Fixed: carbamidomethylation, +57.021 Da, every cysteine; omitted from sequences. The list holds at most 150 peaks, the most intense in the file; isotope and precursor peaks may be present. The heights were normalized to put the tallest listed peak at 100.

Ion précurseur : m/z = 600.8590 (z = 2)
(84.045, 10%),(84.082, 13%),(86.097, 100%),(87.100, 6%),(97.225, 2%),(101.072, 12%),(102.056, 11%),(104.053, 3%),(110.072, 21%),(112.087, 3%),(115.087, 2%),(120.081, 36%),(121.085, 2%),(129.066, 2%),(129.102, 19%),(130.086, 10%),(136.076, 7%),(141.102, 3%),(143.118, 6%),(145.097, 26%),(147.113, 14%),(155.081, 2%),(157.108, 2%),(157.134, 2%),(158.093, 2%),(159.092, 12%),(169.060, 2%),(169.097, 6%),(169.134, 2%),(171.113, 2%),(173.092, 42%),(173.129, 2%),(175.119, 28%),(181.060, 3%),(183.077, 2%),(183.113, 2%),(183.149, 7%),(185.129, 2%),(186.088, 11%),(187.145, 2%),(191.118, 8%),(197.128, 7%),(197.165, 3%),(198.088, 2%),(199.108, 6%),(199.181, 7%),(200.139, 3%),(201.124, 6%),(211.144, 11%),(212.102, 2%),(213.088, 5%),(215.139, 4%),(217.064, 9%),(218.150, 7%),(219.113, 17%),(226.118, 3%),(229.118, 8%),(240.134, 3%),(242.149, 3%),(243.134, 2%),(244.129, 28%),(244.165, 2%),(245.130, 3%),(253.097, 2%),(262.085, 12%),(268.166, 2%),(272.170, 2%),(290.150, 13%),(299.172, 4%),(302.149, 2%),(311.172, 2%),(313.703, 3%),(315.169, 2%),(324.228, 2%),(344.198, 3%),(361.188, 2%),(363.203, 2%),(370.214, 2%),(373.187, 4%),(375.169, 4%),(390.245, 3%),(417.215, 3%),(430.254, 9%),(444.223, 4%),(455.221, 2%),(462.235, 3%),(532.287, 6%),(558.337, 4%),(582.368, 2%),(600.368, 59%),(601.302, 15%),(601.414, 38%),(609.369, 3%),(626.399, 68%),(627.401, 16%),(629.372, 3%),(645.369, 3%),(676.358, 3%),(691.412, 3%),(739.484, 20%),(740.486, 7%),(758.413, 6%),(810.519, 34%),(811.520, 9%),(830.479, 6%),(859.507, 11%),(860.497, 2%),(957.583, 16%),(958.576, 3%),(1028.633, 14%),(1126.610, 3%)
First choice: TAAFALPILQR [99%]
PTMs: none
Monoisotopic mass: 1199.7026 Da
Mass error: +0.7 ppm
Share of listed intensity explained: 56%
Bonds covered: 6 of 10
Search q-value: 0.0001
Protein match: DEAD-box ATP-dependent RNA helicase RhpA (MXAN_4081, Q1D514)
Residues: 52-62
Organism: Myxococcus xanthus
Order not shown by the fragments: T1-A2, P7-Q10
What each peak is:
- y1 +R, 175.119
- y5, 626.399
- y5 2+, 313.703
- y6 +L, 739.484
- y7 +A, 810.519
- y8 +F, 957.583
- y9 +A, 1028.633
- b2 +TA, 173.092
- b3 +A, 244.129
- b5 +FA, 462.235
- y1-H2O, 157.108
- y1-NH3, 158.093
- y5-NH3, 609.369
- b2-H2O, 155.081
- b3-H2O, 226.118
- b4-H2O, 373.187
- b5-H2O, 444.223
- a2, 145.097
- int AL-CO, 157.134
- int LP-CO, 183.149
- int AL, 185.129
- int AF-CO, 191.118
- int LP, 211.144
- int AF, 219.113
- int LQ, 242.149
- int AAF, 290.150
- int LPI, 324.228
- int AAFA, 361.188
- imm. Q-NH3, 84.045
- imm. L/I, 86.097
- imm. Q, 101.072
- imm. R-NH3, 112.087
- imm. F, 120.081
- imm. L/I M+1, 87.100
- imm. F M+1, 121.085
- y5 M+1, 627.401
- y6 M+1, 740.486
- y7 M+1, 811.520

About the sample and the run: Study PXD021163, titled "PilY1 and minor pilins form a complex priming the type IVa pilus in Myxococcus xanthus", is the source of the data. Organism of origin: Myxococcus xanthus DK 1622. Sample conditions: strain: DK1622 derivative. The sample was digested using trypsin. Instrument = Q Exactive.